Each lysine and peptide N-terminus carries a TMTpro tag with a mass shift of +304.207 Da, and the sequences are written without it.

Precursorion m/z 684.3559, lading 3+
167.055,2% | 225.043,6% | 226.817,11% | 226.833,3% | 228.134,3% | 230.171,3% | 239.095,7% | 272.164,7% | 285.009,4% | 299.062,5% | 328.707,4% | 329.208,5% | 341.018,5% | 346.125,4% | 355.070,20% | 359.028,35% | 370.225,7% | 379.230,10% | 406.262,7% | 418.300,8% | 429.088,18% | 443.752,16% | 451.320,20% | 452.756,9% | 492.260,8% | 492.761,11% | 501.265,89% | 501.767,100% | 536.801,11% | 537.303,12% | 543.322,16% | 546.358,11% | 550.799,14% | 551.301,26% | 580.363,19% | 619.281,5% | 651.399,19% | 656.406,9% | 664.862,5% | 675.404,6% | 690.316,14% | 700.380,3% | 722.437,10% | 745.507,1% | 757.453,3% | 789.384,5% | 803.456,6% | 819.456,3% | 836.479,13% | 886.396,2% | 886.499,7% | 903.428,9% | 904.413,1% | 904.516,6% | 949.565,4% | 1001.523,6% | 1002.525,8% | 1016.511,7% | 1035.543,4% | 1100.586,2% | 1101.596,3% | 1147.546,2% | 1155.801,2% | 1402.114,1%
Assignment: IQEQTMLNVADNSGAR
Probability: 90%
Modifications: only the fixed ones; Monoisotopic mass: 2050.0438 Da; Mass error: +1.0 ppm; Bonds covered: 10 of 15; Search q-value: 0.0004; Precursor neutral mass: 2050.046 Da; Order not fixed by the main ion series: D11-R16
Identified fragments:
ion	m/z
b_1	418.300
b_2	546.358
y_6	619.281
b_3	675.404
y_7	690.316
y_8	789.384
b_4	803.456
y_9-NH3	886.396
b_5-H2O	886.499
y_9	903.428
b_5	904.516
y_10	1016.511
b_6	1035.543
y_11	1147.546
Probable co-eluting peptide: THLTEDVINAAEK (3+, m/z 683.72): y_1 451.320, b_2 543.322, y_2 580.363, y_3 651.399, b_3 656.406, y_4 722.437, b_4 757.453, y_5 836.479, y_6 949.565, b_6 1001.523, b_7 1100.586

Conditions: Digestion enzyme: trypsin. The instrument was Orbitrap Fusion Lumos.